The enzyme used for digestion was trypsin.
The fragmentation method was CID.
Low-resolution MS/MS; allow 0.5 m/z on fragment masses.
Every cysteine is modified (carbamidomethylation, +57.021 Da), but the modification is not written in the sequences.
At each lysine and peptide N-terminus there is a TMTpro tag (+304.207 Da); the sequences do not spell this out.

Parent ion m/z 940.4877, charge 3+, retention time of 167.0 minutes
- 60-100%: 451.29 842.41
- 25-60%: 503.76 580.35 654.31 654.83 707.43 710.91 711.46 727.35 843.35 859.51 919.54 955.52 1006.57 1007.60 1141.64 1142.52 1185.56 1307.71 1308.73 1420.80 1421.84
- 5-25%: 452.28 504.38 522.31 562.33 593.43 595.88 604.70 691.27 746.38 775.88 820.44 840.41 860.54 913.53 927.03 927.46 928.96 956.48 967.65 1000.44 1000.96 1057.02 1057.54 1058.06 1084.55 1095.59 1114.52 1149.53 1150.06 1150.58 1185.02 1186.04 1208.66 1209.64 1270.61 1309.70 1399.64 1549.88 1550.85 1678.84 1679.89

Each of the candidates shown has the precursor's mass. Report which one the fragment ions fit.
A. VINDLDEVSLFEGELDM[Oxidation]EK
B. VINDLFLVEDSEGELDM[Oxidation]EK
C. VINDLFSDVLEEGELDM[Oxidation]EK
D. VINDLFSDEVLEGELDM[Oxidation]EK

C
Count the b and y ions that match: 13 for A, 14 for B, 17 for C and 14 for D.

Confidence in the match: 99%
Interpreted peaks:
m/z 451.29: y1
m/z 452.28: y1 isotope
m/z 562.33: y2-H2O
m/z 580.35: y2
m/z 654.83: b9 2+
m/z 710.91: b10 2+
m/z 727.35: y3
m/z 746.38: b4
m/z 775.88: b11 2+
m/z 840.41: b12 2+
m/z 842.41: y4
m/z 843.35: y4 isotope
m/z 859.51: b5
m/z 860.54: b5 isotope
m/z 955.52: y5
m/z 956.48: y5 isotope
m/z 1006.57: b6
m/z 1084.55: y6
m/z 1141.64: y7
m/z 1142.52: y7 isotope
m/z 1185.56: b18 2+
m/z 1208.66: b8
m/z 1209.64: b8 isotope
m/z 1270.61: y8
m/z 1307.71: b9
m/z 1308.73: b9 isotope
m/z 1399.64: y9
m/z 1420.80: b10
m/z 1421.84: b10 isotope
m/z 1549.88: b11
m/z 1550.85: b11 isotope
m/z 1678.84: b12